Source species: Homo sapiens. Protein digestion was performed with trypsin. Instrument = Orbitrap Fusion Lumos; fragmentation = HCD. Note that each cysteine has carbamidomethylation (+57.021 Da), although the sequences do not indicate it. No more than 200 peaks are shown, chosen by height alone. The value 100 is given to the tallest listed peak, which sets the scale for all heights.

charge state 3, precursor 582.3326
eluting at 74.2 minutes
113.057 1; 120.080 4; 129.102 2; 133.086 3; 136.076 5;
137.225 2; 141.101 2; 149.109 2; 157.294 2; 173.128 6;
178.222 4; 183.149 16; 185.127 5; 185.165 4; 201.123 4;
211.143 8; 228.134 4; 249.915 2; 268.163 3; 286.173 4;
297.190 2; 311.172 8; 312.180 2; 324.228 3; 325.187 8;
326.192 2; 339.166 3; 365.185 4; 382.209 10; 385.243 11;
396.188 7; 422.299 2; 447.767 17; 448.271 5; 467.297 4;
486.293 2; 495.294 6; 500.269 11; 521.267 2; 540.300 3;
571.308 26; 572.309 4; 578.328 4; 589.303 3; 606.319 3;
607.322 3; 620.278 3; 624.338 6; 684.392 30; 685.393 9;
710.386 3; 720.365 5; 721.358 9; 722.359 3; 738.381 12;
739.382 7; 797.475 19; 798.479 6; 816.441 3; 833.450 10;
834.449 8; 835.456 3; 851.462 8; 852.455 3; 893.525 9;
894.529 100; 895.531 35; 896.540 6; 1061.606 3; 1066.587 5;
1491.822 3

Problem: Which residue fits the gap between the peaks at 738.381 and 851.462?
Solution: The match is leucine or isoleucine (L/I): gap 113.081, residue mass 113.084.

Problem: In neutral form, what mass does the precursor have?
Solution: 1743.976 Da [(m/z − 1.00728) × 3].

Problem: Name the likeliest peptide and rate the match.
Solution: EGGLGPLNIPLLADVTR[Label:13C(6)15N(4)] (secure, 99%)

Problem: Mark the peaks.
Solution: 894.529 y8; 895.531 y8 isotope; 684.392 y6; 571.308 y5; 797.475 y7; 447.767 y8++; 183.149 PL-CO internal; 738.381 b8; 500.269 y4; 385.243 y3; 382.209 GPLN internal; 833.450 b9-H2O; 685.393 y6 isotope; 721.358 b8-NH3; 325.187 PLN internal; 834.449 b9-H2O isotope; 851.462 b9; 211.143 PL internal; 739.382 b8 isotope; 396.188 b5-H2O; 798.479 y7 isotope; 624.338 b7; 173.128 VT-CO internal; 896.540 y8 2nd isotope; 185.127 y1; 448.271 y8++ isotope; 720.365 b8-H2O; 228.134 LN internal; 201.123 VT internal; 572.309 y5 isotope; 286.173 y2; 835.456 b9-H2O 2nd isotope; 722.359 b8-NH3 isotope; 339.166 b4-H2O; 606.319 b7-H2O; 324.228 IPL internal; 1061.606 b11; 710.386 a8; 268.163 y2-H2O; 326.192 PLN internal isotope

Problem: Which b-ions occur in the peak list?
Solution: b7, b8, b9 and b11.